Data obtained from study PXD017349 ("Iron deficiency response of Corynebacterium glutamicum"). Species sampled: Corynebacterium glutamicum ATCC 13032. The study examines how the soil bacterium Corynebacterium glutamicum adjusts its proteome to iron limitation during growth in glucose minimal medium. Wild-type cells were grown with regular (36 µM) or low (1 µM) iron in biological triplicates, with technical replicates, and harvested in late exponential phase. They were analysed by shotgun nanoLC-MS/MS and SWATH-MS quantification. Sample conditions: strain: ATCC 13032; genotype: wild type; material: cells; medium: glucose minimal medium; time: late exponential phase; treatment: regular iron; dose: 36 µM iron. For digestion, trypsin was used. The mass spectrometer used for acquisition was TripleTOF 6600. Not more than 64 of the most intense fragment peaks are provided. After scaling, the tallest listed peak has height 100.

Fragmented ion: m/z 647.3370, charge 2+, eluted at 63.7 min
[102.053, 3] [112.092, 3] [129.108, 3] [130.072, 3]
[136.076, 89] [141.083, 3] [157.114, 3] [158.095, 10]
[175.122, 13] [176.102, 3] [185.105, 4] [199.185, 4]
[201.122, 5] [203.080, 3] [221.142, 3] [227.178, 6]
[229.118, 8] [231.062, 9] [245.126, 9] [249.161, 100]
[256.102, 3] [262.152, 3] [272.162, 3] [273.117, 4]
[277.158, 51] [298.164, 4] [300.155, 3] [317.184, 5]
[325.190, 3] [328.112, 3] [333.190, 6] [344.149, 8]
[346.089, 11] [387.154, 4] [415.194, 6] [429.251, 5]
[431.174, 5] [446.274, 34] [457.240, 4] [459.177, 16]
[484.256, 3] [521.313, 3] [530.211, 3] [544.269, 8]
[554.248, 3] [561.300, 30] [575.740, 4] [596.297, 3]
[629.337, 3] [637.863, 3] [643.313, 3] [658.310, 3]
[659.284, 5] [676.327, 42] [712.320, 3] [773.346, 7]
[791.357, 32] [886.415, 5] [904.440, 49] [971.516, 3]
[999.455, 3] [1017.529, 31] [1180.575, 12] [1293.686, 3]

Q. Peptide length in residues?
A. Length: 11 residues.

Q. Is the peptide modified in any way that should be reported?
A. No modification to report.

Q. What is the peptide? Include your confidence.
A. IYILDDDIASR, probability 0.99

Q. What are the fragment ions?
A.
y1 175.122
y2 262.152
y3 333.190
y4 446.274
y5 561.300
y6 676.327
y7 791.357
y8 904.440
y9 1017.529
y10 1180.575
b2 277.158
y1-NH3 158.095
y2-NH3 245.126
y4-NH3 429.251
y5-NH3 544.269
y6-H2O 658.310
y7-H2O 773.346
y8-H2O 886.415
a2 249.161
int LD-CO 201.122
int IL 227.178
int LD 229.118
int DD 231.062
int IAS 272.162
int DIA 300.155
int LDD 344.149
int DDD 346.089
int LDDD 459.177
immonium Y 136.076

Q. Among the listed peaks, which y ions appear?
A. y1, y2, y3, y4, y5, y6, y7, y8, y9 and y10.